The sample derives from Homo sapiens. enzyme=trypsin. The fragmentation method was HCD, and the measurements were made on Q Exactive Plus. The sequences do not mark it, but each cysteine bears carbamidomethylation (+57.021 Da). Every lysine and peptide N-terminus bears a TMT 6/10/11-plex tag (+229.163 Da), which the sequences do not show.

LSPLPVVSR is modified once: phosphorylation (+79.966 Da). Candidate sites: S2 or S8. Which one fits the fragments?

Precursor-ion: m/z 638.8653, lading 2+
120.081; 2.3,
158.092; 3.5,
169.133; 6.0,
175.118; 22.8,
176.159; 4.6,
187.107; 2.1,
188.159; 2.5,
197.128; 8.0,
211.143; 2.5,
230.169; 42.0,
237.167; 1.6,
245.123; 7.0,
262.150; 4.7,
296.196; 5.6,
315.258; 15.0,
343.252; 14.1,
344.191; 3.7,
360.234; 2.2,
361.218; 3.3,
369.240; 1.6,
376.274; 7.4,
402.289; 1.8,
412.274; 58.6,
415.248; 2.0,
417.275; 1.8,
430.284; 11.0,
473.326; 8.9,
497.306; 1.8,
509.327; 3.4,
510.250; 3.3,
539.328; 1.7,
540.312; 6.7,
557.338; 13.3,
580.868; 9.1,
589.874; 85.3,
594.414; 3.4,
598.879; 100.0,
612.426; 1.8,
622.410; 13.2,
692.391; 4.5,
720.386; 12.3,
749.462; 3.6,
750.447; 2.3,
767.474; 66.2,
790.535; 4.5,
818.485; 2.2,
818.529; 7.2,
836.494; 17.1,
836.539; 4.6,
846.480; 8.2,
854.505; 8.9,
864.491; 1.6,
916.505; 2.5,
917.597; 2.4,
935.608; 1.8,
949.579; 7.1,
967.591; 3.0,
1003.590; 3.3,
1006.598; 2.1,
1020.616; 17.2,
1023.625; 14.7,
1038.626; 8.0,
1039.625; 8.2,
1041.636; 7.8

Answer: S2 (LS[Phospho]PLPVVSR). The evidence from y5 at 557.338, b4 at 720.386 and y7 at 767.474 fits S2 and not S8.

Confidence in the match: secure
Labelled peaks: 175.118 [y1], 262.150 [y2], 361.218 [y3], 557.338 [y5], 767.474 [y7], 343.252 [b1], 510.250 [b2], 720.386 [b4], 916.505 [b6], 158.092 [y1-NH3], 245.123 [y2-NH3], 344.191 [y3-NH3], 539.328 [y5-H2O], 540.312 [y5-NH3], 749.462 [y7-H2O], 750.447 [y7-NH3], 836.494 [y8-H3PO4], 412.274 [b2-H3PO4], 509.327 [b3-H3PO4], 622.410 [b4-H3PO4], 818.529 [b6-H3PO4], 917.597 [b7-H3PO4], 315.258 [a1], 692.391 [a4], 589.874 [parent-H3PO4++], 169.133 [internal PV-CO], 187.107 [internal VS], 197.128 [internal PV], 211.143 [internal PL], 296.196 [internal PVV], 230.169 [whole tag]